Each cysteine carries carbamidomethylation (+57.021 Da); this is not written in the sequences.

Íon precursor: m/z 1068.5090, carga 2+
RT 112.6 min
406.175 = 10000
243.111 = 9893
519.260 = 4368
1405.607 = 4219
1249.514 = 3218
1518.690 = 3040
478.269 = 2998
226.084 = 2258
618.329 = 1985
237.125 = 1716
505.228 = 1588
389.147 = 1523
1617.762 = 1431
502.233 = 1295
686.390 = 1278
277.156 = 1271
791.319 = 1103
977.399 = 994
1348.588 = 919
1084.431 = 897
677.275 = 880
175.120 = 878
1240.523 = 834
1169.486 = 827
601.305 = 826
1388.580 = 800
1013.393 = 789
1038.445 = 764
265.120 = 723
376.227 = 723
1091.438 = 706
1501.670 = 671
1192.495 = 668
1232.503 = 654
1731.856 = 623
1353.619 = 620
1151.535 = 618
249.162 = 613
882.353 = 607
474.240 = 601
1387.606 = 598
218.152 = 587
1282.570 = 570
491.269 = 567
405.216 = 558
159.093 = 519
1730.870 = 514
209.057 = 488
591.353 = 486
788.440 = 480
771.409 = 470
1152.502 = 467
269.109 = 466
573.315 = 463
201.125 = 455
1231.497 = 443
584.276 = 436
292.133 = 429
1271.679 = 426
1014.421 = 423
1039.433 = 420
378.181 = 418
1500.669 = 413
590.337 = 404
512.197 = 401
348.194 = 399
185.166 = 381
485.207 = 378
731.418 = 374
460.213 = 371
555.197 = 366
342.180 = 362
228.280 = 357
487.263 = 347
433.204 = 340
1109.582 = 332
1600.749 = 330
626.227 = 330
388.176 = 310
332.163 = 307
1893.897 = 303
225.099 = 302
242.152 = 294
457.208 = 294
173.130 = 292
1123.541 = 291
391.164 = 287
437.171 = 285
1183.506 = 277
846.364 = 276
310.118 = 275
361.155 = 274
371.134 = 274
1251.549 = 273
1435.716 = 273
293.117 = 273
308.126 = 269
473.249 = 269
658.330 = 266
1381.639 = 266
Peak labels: y2 +AF (237.125), y4 +HM (505.228), y6 +GD (677.275), y7 +N (791.319), y8 +W (977.399), y9 +N (1091.438), y10 +T (1192.495), y11 +G (1249.514), y12 +V (1348.588), y13 +G (1405.607), y14 +L (1518.690), y15 +V (1617.762), y17 +YL (1893.897), b2 +NQ (243.111), b3 +Y (406.175), b4 +L (519.260), b5 +V (618.329), b6 +L (731.418), b7 +G (788.440), y11-H2O (1231.497), y13-H2O (1387.606), y13-NH3 (1388.580), y14-H2O (1500.669), y14-NH3 (1501.670), y15-NH3 (1600.749), b2-H2O (225.099), b2-NH3 (226.084), b3-NH3 (389.147), b4-NH3 (502.233), b5-NH3 (601.305), b7-NH3 (771.409), a3 (378.181), a5 (590.337), YL-CO internal (249.162), HM internal (269.109), YL internal (277.156), QY internal (292.133), GDH internal (310.118), YLV internal (376.227), QYL internal (405.216), immonium W (159.093), y11-H2O M+1 (1232.503)
Candidate peptides: {"NQYLVLGVGTNWNGDHMAF": 0.99}
Chemical formula: C96H138N26O28S; Theoretical neutral mass: 2134.9895 Da; Explained intensity: 69%; Cleavages seen: 14 of 18; Precursor neutral mass: 2135.003 Da

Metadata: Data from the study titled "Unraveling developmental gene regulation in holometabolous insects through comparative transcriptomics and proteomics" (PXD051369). The origin of the sample is Bombyx mori. The peptides result from digestion with trypsin. Acquisition: HCD on Orbitrap Exploris 480.